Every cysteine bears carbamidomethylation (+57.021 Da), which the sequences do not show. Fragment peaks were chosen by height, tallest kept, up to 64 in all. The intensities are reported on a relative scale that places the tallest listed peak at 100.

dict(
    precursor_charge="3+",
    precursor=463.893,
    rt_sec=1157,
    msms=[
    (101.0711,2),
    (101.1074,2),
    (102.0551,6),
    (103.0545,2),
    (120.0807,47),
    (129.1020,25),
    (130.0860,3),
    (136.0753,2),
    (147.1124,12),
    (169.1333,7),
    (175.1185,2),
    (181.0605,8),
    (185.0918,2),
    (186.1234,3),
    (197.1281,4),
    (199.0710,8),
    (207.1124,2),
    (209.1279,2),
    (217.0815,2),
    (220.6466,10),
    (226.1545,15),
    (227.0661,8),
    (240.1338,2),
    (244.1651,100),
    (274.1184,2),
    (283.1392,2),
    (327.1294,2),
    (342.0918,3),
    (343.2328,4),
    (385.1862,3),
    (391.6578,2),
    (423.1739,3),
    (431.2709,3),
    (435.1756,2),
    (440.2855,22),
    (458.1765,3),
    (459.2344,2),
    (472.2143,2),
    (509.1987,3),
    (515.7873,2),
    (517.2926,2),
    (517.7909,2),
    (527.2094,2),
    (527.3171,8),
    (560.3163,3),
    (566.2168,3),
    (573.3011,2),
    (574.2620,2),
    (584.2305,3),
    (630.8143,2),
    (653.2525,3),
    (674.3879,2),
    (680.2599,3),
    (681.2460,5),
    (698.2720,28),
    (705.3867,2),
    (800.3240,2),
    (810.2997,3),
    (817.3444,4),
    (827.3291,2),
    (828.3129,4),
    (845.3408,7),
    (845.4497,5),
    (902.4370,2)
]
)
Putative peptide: EDDGKGNFSPVPK [0.99]
Mods: none
Theoretical neutral mass: 1388.6572 Da
Share of listed intensity explained: 78%
Source protein: Rab GTPase-activating protein 1-like (RABGAP1L, Q5R372)
Location: 284-296
Taxon: Homo sapiens
Measured neutral mass: 1388.657 Da
Order not shown by the fragments: G4-K5, G6-N7
What each peak is: y2 = 244.1651; immonium F = 120.0807; b7-H2O = 698.2720; y1-H2O = 129.1020; y4 = 440.2855; y2-H2O = 226.1545; y1 = 147.1124; y4(2+) = 220.6466; y5 = 527.3171; b2-H2O = 227.0661; b8-H2O = 845.3408; int PV-CO = 169.1333; a1 = 102.0551; y8 = 845.4497; y3 = 343.2328; int PV = 197.1281; int GK = 186.1234; y1-NH3 = 130.0860; b6-H2O = 584.2305; b8-H2O(2+) = 423.1739; b3-H2O = 342.0918; y11(2+) = 573.3011; a2 = 217.0815; y10(2+) = 515.7873; immonium K = 101.1074; y6 = 674.3879; b5-H2O = 527.2094; y12(2+) = 630.8143; int SP = 185.0918

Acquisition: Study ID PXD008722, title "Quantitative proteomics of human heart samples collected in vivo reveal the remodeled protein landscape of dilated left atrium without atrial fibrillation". The sample is from Homo sapiens. The sample: material: right atrium biopsy; clinical group: mitral valve regurgitation; fraction: 3. The digestion used trypsin. Instrument: Q Exactive (fragmentation by HCD).